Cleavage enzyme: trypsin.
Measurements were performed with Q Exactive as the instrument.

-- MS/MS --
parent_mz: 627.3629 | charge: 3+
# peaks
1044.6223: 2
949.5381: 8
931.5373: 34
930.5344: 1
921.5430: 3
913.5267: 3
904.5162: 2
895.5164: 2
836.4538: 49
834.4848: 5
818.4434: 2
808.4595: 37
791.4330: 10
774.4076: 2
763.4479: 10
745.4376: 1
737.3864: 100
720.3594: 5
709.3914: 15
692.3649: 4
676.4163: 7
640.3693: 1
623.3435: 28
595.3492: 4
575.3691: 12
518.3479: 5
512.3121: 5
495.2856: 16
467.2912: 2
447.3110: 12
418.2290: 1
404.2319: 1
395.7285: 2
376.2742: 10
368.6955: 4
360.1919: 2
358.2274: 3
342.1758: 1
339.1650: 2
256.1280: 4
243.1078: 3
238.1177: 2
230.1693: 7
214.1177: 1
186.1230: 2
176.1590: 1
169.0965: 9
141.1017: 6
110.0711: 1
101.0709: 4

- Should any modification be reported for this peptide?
  Yes, the peptide bears a TMT 6/10/11-plex tag on the N-terminus and a TMT 6/10/11-plex tag on K15.

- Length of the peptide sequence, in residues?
  15 residues.

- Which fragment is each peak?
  {"101.07": "Q immonium", "110.07": "H immonium", "141.10": "internal-PA-CO", "169.10": "internal-PA", "186.12": "internal-NV-CO", "214.12": "internal-NV", "230.17": "whole tag", "238.12": "internal-PAS-H2O", "243.11": "internal-QN", "256.13": "internal-PAS", "342.18": "internal-QNV", "358.23": "b2", "360.19": "b5-H2O++", "376.27": "y1", "447.31": "y2", "467.29": "a3", "495.29": "b3", "518.35": "y3", "575.37": "y4", "595.35": "a4", "623.34": "b4", "676.42": "y5", "709.39": "a5", "720.36": "b5-NH3", "737.39": "b5", "745.44": "y6-H2O", "763.45": "y6", "808.46": "a6", "818.44": "b6-H2O", "834.48": "y7", "836.45": "b6", "913.53": "y8-H2O", "921.54": "a7", "931.54": "y8", "949.54": "b7", "1044.62": "y9"}

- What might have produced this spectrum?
  - (+229.16)-GAHQNVIPASTGAAK(+229.16) (0.99)

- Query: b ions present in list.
  b2, b3, b4, b5, b6 and b7.

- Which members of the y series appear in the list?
  y1, y2, y3, y4, y5, y6, y7, y8 and y9.

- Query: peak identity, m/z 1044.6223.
  m/z 1044.6223 is identified as y9, representing the last 9 residues (IPASTGAAK), charge 1+.

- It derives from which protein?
  Glyceraldehyde-3-phosphate dehydrogenase (NEMVEDRAFT_v1g243086, A7S5Y2), residues 199 to 213.